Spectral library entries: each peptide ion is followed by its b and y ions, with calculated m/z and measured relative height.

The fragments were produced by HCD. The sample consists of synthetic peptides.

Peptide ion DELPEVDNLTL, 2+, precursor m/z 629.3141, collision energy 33
132.102 ... 331 [y1+]; 233.150 ... 420 [y2+]; 245.077 ... 999 [b2+]; 346.234 ... 14 [y3+]; 358.161 ... 112 [b3+]; 584.256 ... 27 [b5+];
683.325 ... 31 [b6+]; 900.467 ... 82 [y8+]; 912.395 ... 48 [b8+]; 1025.479 ... 33 [b9+]

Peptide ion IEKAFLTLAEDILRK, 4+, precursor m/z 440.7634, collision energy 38
147.113 ... 83 [y1+]; 208.653 ... 16 [y3++]; 243.134 ... 160 [b2+]; 265.195 ... 168 [y4++]; 295.171 ... 7 [b5++]; 303.214 ... 239 [y2+];
322.708 ... 107 [y5++]; 351.713 ... 8 [b6++]; 371.229 ... 93 [b3+]; 387.229 ... 163 [y6++]; 402.237 ... 9 [b7++]; 416.298 ... 714 [y3+];
422.748 ... 449 [y7++]; 442.266 ... 195 [b4+]; 479.290 ... 167 [y8++]; 529.382 ... 611 [y4+]; 529.814 ... 90 [y9++]; 586.356 ... 25 [y10++];
589.334 ... 177 [b5+]; 644.409 ... 799 [y5+]; 695.409 ... 12 [y12++]; 702.419 ... 43 [b6+]; 759.456 ... 8 [y13++]; 773.452 ... 626 [y6+];
803.466 ... 57 [b7+]; 844.489 ... 999 [y7+]; 957.573 ... 127 [y8+]; 1058.620 ... 72 [y9+]; 1171.704 ... 16 [y10+]

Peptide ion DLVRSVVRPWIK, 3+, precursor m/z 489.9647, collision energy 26
147.113 ... 415 [y1+]; 229.118 ... 84 [b2+]; 260.197 ... 39 [y2+]; 328.187 ... 102 [b3+]; 446.276 ... 21 [y3+]; 463.283 ... 81 [b8++];
484.288 ... 156 [b4+]; 492.803 ... 21 [y8++]; 543.329 ... 34 [y4+]; 570.854 ... 12 [y9++]; 604.849 ... 447 [b10++]; 620.388 ... 67 [y10++];
661.391 ... 999 [b11++]; 670.388 ... 179 [b6+]

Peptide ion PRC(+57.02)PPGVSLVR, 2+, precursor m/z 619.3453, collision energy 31
175.119 ... 933 [y1+]; 254.161 ... 682 [b2+]; 274.187 ... 126 [y2+]; 412.753 ... 40 [y8++]; 414.192 ... 355 [b3+]; 426.213 ... 216 [b8++];
492.768 ... 57 [y9++]; 727.446 ... 178 [y7+]; 764.387 ... 106 [b7+]; 824.499 ... 999 [y8+]; 851.419 ... 151 [b8+]; 964.503 ... 156 [b9+];
984.530 ... 676 [y9+]; 1063.572 ... 235 [b10+]

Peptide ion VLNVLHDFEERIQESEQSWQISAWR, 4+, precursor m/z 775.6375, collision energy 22
175.119 ... 80 [y1+]; 213.160 ... 27 [b2+]; 260.137 ... 9 [y4++]; 316.679 ... 111 [y5++]; 327.203 ... 13 [b3+]; 361.198 ... 139 [y2+];
380.709 ... 129 [y6++]; 426.271 ... 14 [b4+]; 432.235 ... 251 [y3+]; 473.748 ... 208 [y7++]; 517.264 ... 71 [y8++]; 519.267 ... 999 [y4+];
574.965 ... 9 [b14+++]; 581.294 ... 36 [y9++]; 603.976 ... 12 [b15+++]; 632.352 ... 926 [y5+]; 646.990 ... 41 [b16+++]; 689.676 ... 97 [b17+++];
718.687 ... 263 [b18+++]; 733.394 ... 32 [b12++]; 760.410 ... 844 [y6+]; 780.713 ... 160 [b19+++]; 797.423 ... 102 [b13++]; 823.400 ... 156 [b20+++];
861.094 ... 168 [b21+++]; 861.944 ... 123 [b14++]; 890.105 ... 55 [b22+++]; 905.460 ... 75 [b15++]; 946.489 ... 102 [y7+]; 969.981 ... 215 [b16++];
1033.521 ... 74 [y8+]; 1034.011 ... 414 [b17++]; 1077.527 ... 628 [b18++]; 1161.580 ... 57 [y9+]; 1170.566 ... 175 [b19++]; 1234.596 ... 208 [b20++]

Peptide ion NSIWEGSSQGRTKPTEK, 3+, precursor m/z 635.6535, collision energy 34
147.113 ... 121 [y1+]; 202.082 ... 239 [b2+]; 315.166 ... 245 [b3+]; 474.256 ... 171 [y4+]; 501.246 ... 46 [b4+]; 630.288 ... 55 [b5+];
638.336 ... 478 [y12++]; 687.310 ... 47 [b6+]; 702.857 ... 512 [y13++]; 795.897 ... 999 [y14++]; 852.439 ... 241 [y15++]; 1275.665 ... 56 [y12+]

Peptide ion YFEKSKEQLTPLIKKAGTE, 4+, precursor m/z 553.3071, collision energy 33
148.060 ... 640 [y1+]; 311.139 ... 397 [b2+]; 317.182 ... 76 [y6++]; 373.724 ... 102 [y7++]; 418.884 ... 39 [b10+++]; 440.182 ... 68 [b3+];
451.235 ... 63 [b11+++]; 456.727 ... 30 [b7++]; 478.792 ... 999 [y9++]; 505.262 ... 407 [y5+]; 519.307 ... 32 [y14+++]; 520.756 ... 42 [b8++];
529.316 ... 283 [y10++]; 548.317 ... 143 [y15+++]; 577.298 ... 33 [b9++]; 585.858 ... 74 [y11++]; 591.016 ... 324 [y16+++]; 627.822 ... 209 [b10++];
633.357 ... 773 [y6+]; 634.030 ... 788 [y17+++]; 649.888 ... 109 [y12++]; 676.348 ... 118 [b11++]; 683.053 ... 709 [y18+++]; 688.389 ... 105 [b18+++];
714.409 ... 145 [y13++]; 732.890 ... 156 [b12++]; 746.441 ... 389 [y7+]; 778.456 ... 38 [y14++]; 789.432 ... 29 [b13++]; 821.972 ... 196 [y15++];
859.525 ... 89 [y8+]; 886.020 ... 60 [y16++]; 956.578 ... 600 [y9+]; 1057.625 ... 54 [y10+]; 1254.636 ... 26 [b10+]

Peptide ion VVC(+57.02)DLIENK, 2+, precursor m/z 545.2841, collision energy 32
147.113 ... 54 [y1+]; 199.144 ... 328 [b2+]; 261.156 ... 247 [y2+]; 359.175 ... 45 [b3+]; 390.198 ... 237 [y3+]; 446.216 ... 140 [y7++];
495.750 ... 55 [y8++]; 503.282 ... 177 [y4+]; 587.286 ... 24 [b5+]; 616.366 ... 188 [y5+]; 731.393 ... 264 [y6+]; 829.412 ... 6 [b7+];
891.424 ... 999 [y7+]; 990.492 ... 153 [y8+]